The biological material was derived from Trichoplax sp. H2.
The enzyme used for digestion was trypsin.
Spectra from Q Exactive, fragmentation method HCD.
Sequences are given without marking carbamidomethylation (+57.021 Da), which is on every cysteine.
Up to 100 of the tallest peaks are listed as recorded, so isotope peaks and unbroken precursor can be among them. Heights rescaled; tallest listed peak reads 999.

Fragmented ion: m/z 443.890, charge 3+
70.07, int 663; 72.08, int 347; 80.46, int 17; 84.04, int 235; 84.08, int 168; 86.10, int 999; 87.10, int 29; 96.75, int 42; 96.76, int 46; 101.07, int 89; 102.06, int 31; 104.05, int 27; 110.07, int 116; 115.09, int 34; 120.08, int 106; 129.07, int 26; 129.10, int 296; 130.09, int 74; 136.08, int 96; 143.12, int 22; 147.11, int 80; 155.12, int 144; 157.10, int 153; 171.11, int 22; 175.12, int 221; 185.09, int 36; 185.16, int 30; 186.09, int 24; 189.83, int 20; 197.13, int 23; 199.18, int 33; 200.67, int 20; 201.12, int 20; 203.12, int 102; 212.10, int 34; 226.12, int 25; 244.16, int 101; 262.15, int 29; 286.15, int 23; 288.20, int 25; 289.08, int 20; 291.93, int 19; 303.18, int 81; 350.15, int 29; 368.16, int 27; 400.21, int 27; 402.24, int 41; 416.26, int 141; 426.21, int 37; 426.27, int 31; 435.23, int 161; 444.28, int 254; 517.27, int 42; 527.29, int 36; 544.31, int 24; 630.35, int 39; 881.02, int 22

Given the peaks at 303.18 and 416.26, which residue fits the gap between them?
They sit 113.08 apart, and that matches leucine or isoleucine (L/I) (residue mass 113.08).

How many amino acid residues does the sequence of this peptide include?
The peptide is 11 residues long.

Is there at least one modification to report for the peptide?
No reportable modification.

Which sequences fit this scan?
ETHFSPSQIQR
ID confidence: 0.98

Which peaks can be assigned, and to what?
70.07 is immonium P; 84.04 is immonium E-H2O; 86.10 is immonium L/I; 87.10 is immonium L/I 13C; 101.07 is immonium Q; 102.06 is a1; 110.07 is immonium H; 120.08 is immonium F; 157.10 is int(SP-CO); 175.12 is y1; 185.09 is int(SP); 286.15 is y2-NH3; 303.18 is y2; 350.15 is b6++; 368.16 is b3; 416.26 is y3; 527.29 is y4-NH3; 544.31 is y4

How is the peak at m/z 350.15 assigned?
The identity of the m/z 350.15 peak is b6++: the first 6 residues (ETHFSP), charge 2+.